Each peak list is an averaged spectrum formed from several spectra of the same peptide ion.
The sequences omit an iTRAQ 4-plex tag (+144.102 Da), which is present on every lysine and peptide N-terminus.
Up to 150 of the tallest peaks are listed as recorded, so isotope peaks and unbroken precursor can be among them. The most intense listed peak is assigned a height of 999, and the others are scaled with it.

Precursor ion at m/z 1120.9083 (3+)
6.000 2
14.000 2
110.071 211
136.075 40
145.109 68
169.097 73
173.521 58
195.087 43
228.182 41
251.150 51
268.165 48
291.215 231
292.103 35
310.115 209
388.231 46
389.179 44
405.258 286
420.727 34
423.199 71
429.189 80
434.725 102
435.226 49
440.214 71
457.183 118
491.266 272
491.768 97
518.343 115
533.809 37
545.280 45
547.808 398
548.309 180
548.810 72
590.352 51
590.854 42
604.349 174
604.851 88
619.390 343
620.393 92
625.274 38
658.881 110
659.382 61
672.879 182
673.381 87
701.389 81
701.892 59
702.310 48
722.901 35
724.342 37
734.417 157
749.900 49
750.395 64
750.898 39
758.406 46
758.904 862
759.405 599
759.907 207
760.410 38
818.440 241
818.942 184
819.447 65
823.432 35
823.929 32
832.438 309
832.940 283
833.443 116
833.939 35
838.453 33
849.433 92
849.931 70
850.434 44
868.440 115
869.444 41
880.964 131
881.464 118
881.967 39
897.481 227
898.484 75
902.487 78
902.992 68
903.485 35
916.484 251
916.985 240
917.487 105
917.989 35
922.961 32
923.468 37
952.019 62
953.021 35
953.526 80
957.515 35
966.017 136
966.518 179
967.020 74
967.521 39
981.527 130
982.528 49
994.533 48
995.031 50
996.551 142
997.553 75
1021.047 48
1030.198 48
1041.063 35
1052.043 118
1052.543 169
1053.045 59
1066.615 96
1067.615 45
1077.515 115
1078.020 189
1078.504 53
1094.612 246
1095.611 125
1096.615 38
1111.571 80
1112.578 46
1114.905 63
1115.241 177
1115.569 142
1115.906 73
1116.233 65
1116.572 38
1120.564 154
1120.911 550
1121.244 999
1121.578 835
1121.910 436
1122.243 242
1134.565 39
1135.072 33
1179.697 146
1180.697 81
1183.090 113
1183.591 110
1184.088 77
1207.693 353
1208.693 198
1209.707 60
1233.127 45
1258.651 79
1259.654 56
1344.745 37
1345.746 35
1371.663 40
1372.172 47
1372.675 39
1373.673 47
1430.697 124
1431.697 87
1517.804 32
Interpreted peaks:
* 110.071 = imm H
* 136.075 = imm Y
* 145.109 = tag ion
* 169.097 = int(PA)
* 195.087 = int(HG)
* 251.150 = int(HL)
* 268.165 = int(PAV)
* 291.215 = y1+
* 310.115 = int(HGD)
* 388.231 = y2-NH3+
* 389.179 = b2+
* 405.258 = y2+
* 423.199 = int(IHGD)
* 434.725 = b6++
* 435.226 = b6++ isotope
* 440.214 = int(PAVGD)
* 457.183 = int(HGDF)
* 491.266 = b7++
* 491.768 = b7++ isotope
* 518.343 = y3+
* 545.280 = b3+
* 547.808 = b8++
* 548.309 = b8++ isotope
* 548.810 = b8++ 2nd isotope
* 604.349 = b9++
* 604.851 = b9++ isotope
* 619.390 = y4+
* 620.393 = y4+ isotope
* 672.879 = b10++
* 673.381 = b10++ isotope
* 701.389 = b11++
* 701.892 = b11++ isotope
* 734.417 = y5+
* 749.900 = b12-H2O++
* 750.395 = b12-NH3++
* 750.898 = b12-NH3++ isotope
* 758.904 = b12++
* 759.405 = b12++ isotope
* 759.907 = b12++ 2nd isotope
* 760.410 = b12++ 3rd isotope
* 823.432 = b13-H2O++
* 823.929 = b13-H2O++ isotope
* 832.438 = b13++
* 832.940 = b13++ isotope
* 833.443 = b13++ 2nd isotope
* 833.939 = b13++ 3rd isotope
* 849.433 = y14++
* 849.931 = y14++ isotope
* 850.434 = y14++ 2nd isotope
* 868.440 = b6+
* 869.444 = b6+ isotope
* 880.964 = b14++
* 881.464 = b14++ isotope
* 881.967 = b14++ 2nd isotope
* 897.481 = y6+
* 898.484 = y6+ isotope
* 916.484 = b15++
* 916.985 = b15++ isotope
* 917.487 = b15++ 2nd isotope
* 917.989 = b15++ 3rd isotope
* 922.961 = y15++
* 923.468 = y15++ isotope
* 953.526 = a7+
* 966.017 = b16++
* 966.518 = b16++ isotope
* 967.020 = b16++ 2nd isotope
* 967.521 = b16++ 3rd isotope
* 981.527 = b7+
* 982.528 = b7+ isotope
* 994.533 = b17++
* 995.031 = b17++ isotope
* 996.551 = y7+
* 997.553 = y7+ isotope
* 1052.043 = b18++
* 1052.543 = b18++ isotope
* 1053.045 = b18++ 2nd isotope
* 1066.615 = a8+
* 1067.615 = a8+ isotope
* 1077.515 = y18++
* 1078.020 = y18++ isotope
* 1078.504 = y18++ 2nd isotope
* 1094.612 = b8+
* 1095.611 = b8+ isotope
* 1096.615 = b8+ 2nd isotope
* 1111.571 = y8+
* 1112.578 = y8+ isotope
* 1114.905 = parent-H2O+++
* 1115.241 = parent-NH3+++
* 1115.569 = parent-NH3+++ isotope
* 1115.906 = parent-NH3+++ 2nd isotope
* 1116.233 = parent-NH3+++ 3rd isotope
* 1120.911 = parent+++
* 1121.244 = parent+++ isotope
* 1121.578 = parent+++ 2nd isotope
* 1121.910 = parent+++ 3rd isotope
* 1179.697 = a9+
* 1180.697 = a9+ isotope
* 1183.090 = b20++
* 1183.591 = b20++ isotope
* 1184.088 = b20++ 2nd isotope
* 1207.693 = b9+
* 1208.693 = b9+ isotope
* 1209.707 = b9+ 2nd isotope
* 1258.651 = y9+
* 1259.654 = y9+ isotope
* 1344.745 = b10+
* 1345.746 = b10+ isotope
* 1371.663 = b23++
* 1372.172 = b23++ isotope
* 1372.675 = b23++ 2nd isotope
* 1373.673 = y10+
* 1430.697 = y11+
* 1431.697 = y11+ isotope
Peptide matches:
1. EDRVSHLLIHGDFPAVGDFDVYDTLNK (prob. 0.99)
Modifications: only the fixed ones; Backbone bonds with an ion: 23 of 26; Taxon: Plasmodium falciparum; Stretches of unproven order: E1-D2, V4-H6

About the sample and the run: organism=Plasmodium falciparum. Fragmentation used: HCD.